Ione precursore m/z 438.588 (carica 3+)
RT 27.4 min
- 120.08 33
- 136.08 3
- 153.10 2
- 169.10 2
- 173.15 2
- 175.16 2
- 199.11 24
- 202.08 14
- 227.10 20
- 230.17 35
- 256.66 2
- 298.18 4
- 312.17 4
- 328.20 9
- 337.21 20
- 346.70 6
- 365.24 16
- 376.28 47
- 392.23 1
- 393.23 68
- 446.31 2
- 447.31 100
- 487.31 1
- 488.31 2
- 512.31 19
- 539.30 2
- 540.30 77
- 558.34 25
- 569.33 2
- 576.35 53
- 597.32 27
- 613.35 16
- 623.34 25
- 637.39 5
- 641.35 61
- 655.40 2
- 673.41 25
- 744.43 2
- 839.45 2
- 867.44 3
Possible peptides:
  (+229.16)-YFTPEAK(+229.16) [firm, 99%]
Modified residues: a TMT 6/10/11-plex tag on the N-terminus and a TMT 6/10/11-plex tag on K7; Chemical formula: C57[13C]8H98N10[15N]2O16; Calculated monoisotopic mass: 1312.7433 Da; Intensity explained: 89%; Cleavages seen: 6 of 6; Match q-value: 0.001; Measured neutral mass: 1312.742 Da
Explained peaks: 447.31 y2, 540.30 b2, 393.23 b1, 641.35 b3, 576.35 y3, 376.28 y1, 230.17 whole tag, 120.08 imm. F, 558.34 y3-H2O, 673.41 y4, 623.34 b3-H2O, 199.11 TP internal, 337.21 y4 2+, 227.10 PE internal, 512.31 a2, 365.24 a1, 613.35 a3, 328.20 y4-H2O 2+, 136.08 imm. Y, 867.44 b5, 655.40 y4-H2O, 839.45 a5

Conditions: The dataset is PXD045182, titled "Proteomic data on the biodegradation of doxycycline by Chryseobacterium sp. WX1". This one is from Chryseobacterium sp. P567. Recorded for this sample: strain: WX1; material: cells; time: 24 h; medium: doxycycline degradation medium. Proteolytic enzyme: trypsin. Run on Orbitrap Exploris 480, fragmented with HCD.